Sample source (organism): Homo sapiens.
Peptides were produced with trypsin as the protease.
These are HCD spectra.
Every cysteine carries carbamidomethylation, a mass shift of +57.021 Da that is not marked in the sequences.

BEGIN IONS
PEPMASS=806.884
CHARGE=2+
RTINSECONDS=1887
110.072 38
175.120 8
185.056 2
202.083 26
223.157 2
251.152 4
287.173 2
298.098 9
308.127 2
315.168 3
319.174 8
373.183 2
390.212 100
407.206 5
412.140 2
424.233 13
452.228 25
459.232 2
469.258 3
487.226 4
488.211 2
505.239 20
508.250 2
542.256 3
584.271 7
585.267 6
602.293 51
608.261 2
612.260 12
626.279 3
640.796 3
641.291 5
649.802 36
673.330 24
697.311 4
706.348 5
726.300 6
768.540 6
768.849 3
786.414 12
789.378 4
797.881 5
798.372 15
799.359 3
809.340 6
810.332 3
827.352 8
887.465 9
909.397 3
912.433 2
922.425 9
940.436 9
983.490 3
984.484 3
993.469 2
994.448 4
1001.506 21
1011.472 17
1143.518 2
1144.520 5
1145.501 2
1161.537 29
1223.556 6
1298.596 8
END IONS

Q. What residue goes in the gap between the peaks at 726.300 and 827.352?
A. The gap comes to 101.052. The residue that fits is threonine (T), residue mass 101.048.

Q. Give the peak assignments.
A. y1 +R = 175.120, y3 +GS = 319.174, y4 +A = 390.212, y5 +N(deam) = 505.239, y6 +P = 602.293, y7 +A = 673.330, y8 +I = 786.414, y9 +T = 887.465, y10 +N = 1001.506, y11 +C = 1161.537, y12 +H = 1298.596, y12++ = 649.802, y13++ +I = 706.348, b2 +SN = 202.083, b3 +I = 315.168, b4 +H = 452.228, b5 +C = 612.260, b6 +N = 726.300, b7 +T = 827.352, b8 +I = 940.436, b9 +A = 1011.472, b11 +PN(deam) = 1223.556, y4-NH3 = 373.183, y5-H2O = 487.226, y5-NH3 = 488.211, y6-NH3 = 585.267, y10-H2O = 983.490, y10-NH3 = 984.484, y11-H2O = 1143.518, y11-NH3 = 1144.520, y12-H2O++ = 640.796, y12-NH3++ = 641.291, b2-NH3 = 185.056, b7-H2O = 809.340, b7-NH3 = 810.332, b8-H2O = 922.425, b9-H2O = 993.469, b9-NH3 = 994.448, a3 = 287.173, a4 = 424.233, a7 = 799.359, parent-H2O++ = 797.881, parent-NH3++ = 798.372, IH-CO internal = 223.157, IH internal = 251.152, HC internal = 298.098, HCN internal = 412.140, imm H = 110.072

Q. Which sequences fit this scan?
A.
* SNIHCNTIAPN(deam)AGSR	99%

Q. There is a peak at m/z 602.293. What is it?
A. It is y6 at m/z 602.293: the last 6 residues (PNAGSR), charge 1+.

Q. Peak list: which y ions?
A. y1, y3, y4, y5, y6, y7, y8, y9, y10, y11, y12 and y13.

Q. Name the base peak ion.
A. m/z 390.212 = y4; the last 4 residues (AGSR), charge 1+.

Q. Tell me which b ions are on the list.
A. b2, b3, b4, b5, b6, b7, b8, b9 and b11.